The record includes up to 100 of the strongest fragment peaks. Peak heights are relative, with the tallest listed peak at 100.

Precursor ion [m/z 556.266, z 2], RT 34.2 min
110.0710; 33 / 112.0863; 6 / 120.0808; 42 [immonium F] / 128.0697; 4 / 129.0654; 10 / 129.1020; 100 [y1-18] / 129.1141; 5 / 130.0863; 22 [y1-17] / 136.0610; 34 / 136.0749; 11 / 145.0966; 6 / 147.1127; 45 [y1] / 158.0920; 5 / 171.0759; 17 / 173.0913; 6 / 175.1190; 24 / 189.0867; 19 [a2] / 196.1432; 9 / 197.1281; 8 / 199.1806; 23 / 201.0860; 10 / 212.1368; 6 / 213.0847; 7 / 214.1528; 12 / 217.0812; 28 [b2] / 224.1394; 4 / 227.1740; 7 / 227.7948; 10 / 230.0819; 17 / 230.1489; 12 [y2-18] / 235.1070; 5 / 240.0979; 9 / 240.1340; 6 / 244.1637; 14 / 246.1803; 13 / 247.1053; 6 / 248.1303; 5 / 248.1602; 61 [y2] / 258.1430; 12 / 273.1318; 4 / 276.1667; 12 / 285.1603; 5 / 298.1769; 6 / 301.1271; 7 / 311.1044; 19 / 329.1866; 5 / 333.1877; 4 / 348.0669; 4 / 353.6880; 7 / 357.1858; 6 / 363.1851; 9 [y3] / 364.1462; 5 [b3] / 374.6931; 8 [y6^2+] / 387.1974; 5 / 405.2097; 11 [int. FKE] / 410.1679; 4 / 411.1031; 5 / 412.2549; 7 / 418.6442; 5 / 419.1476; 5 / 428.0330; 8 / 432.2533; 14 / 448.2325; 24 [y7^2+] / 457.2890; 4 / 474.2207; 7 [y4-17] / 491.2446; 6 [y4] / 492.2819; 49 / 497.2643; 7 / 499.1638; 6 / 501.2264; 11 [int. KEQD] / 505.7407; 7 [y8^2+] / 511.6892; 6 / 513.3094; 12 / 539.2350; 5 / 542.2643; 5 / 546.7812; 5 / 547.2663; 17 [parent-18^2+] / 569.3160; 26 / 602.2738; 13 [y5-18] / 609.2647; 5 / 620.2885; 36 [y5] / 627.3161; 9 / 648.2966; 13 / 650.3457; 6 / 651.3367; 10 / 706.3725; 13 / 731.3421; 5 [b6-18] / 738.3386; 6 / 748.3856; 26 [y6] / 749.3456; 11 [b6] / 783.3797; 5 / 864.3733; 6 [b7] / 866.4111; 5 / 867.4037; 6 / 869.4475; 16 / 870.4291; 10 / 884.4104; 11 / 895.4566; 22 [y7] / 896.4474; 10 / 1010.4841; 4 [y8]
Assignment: TDFKEQDTK
Reliability: almost certain, 99%
PTMs: none
Formula: C47H74N12O19
Calculated mass: 1110.5193 Da
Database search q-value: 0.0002
Taxon: Mus musculus
Precursor neutral mass: 1110.517 Da
Order not fixed by the main ion series: none

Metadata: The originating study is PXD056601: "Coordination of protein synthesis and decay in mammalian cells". Sample from Mus musculus. enzyme=trypsin. Setup: Orbitrap Exploris 480, HCD.